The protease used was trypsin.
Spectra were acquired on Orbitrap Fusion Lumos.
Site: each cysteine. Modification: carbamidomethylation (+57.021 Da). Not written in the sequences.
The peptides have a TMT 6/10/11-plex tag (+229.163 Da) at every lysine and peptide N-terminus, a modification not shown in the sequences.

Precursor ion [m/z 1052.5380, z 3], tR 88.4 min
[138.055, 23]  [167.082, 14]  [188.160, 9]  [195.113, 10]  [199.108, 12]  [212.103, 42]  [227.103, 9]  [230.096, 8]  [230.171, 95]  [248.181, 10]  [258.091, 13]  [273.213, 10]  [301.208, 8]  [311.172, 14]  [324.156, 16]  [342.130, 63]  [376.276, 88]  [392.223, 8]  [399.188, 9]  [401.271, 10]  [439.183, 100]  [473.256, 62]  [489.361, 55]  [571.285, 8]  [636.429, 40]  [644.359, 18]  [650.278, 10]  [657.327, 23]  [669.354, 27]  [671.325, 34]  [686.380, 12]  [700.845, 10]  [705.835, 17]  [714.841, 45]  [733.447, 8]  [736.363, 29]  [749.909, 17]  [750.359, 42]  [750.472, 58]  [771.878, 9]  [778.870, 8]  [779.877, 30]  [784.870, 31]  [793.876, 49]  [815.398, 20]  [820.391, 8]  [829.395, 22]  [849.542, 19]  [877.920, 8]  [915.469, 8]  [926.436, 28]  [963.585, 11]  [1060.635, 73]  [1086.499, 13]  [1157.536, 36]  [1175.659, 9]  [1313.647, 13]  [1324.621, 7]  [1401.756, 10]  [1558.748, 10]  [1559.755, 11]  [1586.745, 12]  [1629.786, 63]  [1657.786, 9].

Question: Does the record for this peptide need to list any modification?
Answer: No reportable modification.

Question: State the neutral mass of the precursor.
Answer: By the relation M = (m/z − 1.00728) × 3, M is 3154.592 Da.

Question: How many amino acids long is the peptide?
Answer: A total of 26 residues.

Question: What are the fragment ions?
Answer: internal PPED (439.18), tag ion (230.17), y1 (376.28), y7 (1060.64), a15 (1629.79), internal PED (342.13), b3 (473.26), y4 (750.47), y2 (489.36), b14²⁺ (793.88), b12²⁺ (714.84), internal PN (212.10), b13²⁺ (750.36), y3 (636.43), b11²⁺ (671.33), b14-H2O²⁺ (784.87), b5-NH3 (669.35), b15²⁺ (829.40), y5 (849.54), y11²⁺ (749.91), b12-H2O²⁺ (705.84), internal PPE (324.16), internal PNV (311.17), internal PC (258.09), internal PT (199.11), b5 (686.38), b14 (1586.75), a14 iso1 (1559.76), y6 (963.59), a1 (273.21), a14 (1558.75), y10 (1401.76), internal PPEDPN (650.28), internal PP (195.11), internal PE (227.10), b15 (1657.79), internal PTAE (399.19), y8 (1175.66), b15-H2O²⁺ (820.39), b1 (301.21), b6²⁺ (392.22), y4-NH3 (733.45), b16²⁺ (877.92), b9²⁺ (571.29), internal PC-CO (230.10), b11-NH3 (1324.62)

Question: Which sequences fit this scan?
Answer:
1. AGDGRPCPTAESASAPPEDPNVNFLK: 0.99

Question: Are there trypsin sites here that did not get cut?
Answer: Missed cleavages: none.

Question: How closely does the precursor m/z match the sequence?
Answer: Since the calculated m/z is 1052.5326, the error works out to +5.2 ppm.